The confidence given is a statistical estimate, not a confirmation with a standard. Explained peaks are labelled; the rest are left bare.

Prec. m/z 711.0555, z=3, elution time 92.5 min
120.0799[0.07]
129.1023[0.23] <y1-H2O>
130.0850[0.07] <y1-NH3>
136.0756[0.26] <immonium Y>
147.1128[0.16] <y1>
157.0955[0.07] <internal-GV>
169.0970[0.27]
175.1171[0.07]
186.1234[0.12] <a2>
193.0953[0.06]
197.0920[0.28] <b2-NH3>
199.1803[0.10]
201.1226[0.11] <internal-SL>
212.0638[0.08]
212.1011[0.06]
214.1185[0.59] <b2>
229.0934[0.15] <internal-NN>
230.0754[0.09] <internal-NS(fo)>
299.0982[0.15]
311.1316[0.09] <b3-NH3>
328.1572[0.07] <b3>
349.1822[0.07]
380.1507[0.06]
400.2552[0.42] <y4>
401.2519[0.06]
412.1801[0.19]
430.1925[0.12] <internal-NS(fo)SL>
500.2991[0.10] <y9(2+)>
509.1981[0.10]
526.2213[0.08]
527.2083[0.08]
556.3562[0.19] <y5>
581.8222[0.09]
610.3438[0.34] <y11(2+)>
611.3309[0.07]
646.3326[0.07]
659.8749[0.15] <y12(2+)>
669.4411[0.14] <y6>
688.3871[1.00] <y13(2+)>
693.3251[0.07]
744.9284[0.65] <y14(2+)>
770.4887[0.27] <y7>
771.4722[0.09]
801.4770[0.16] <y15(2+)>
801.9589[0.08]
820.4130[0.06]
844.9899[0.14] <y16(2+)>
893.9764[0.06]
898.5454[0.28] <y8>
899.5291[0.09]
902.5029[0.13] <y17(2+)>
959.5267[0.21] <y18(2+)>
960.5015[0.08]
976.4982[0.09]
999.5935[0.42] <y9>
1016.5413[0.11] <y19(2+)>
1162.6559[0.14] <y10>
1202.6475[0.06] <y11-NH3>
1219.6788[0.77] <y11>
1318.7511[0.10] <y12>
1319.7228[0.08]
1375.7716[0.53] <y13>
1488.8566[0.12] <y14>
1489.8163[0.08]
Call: VNNS(fo)SLIGVGYTQTLRPGVK - 0.85
PTMs: formylation on S4
Calculated monoisotopic mass: 2130.1433 Da
Share of listed intensity explained: 78%
Backbone bonds with an ion: 17 of 19
Protein match: Non-selective voltage-gated ion channel VDAC2 (Vdac2, Q60930)
Location: 249-268
Precursor neutral mass: 2130.145 Da

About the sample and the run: Sample organism: Mus musculus. The sample: genotype: wild type; material: spleen; extract: integral membrane fraction (carbonate-extracted); time: adult. The digest was prepared with trypsin.